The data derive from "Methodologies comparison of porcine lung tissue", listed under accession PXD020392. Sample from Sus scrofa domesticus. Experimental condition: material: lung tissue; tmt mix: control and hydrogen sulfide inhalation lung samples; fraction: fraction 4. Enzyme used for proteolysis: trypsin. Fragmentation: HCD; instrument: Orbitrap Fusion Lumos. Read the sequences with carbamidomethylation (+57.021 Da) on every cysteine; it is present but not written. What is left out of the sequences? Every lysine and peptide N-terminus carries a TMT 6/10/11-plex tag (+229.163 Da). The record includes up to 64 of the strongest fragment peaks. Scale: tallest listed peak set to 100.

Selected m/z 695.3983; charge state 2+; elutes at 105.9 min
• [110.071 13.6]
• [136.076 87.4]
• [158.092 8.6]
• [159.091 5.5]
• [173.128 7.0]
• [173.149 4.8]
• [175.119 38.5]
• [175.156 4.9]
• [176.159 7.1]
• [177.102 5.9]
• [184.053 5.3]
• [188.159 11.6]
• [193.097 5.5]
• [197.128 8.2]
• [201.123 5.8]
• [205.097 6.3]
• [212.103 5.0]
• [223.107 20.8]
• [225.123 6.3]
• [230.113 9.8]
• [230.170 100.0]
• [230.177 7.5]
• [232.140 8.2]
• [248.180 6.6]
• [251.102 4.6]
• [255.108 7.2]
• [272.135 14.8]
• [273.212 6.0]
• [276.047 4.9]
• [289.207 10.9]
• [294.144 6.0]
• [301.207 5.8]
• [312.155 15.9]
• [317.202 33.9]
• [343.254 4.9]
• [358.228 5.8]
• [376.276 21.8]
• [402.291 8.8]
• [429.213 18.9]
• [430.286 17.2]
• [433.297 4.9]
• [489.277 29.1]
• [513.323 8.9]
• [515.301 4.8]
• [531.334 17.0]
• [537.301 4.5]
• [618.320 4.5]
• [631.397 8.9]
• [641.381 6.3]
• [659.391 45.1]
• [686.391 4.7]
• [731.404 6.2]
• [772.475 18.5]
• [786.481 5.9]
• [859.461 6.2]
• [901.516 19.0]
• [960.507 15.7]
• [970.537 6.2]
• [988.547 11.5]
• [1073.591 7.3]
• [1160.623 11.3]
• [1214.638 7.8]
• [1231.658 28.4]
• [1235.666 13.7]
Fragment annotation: 230.170 intact tag, 659.391 b4+, 175.119 y1+, 317.202 b1+, 489.277 y4+, 901.516 b6+, 772.475 b5+, 430.286 b2+, 531.334 b3+, 960.507 y8+, 272.135 y2-NH3+, 988.547 b7+, 289.207 a1+, 513.323 b3-H2O+, 631.397 a4+, 402.291 a2+, 158.092 y1-NH3+, 1073.591 y9+, 641.381 b4-H2O+, 731.404 y6+, 970.537 b7-H2O+, 859.461 y7+, 686.391 p-H2O++, 537.301 y9++, 618.320 y5+
Proposed peptide: SITQLESLNR, 99%
Mods: only the fixed ones; Precursor mass error: -0.4 ppm; Cleavages seen: 8 of 9; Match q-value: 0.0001; Observed mass: 1388.782 Da; Stretches of unproven order: L8-N9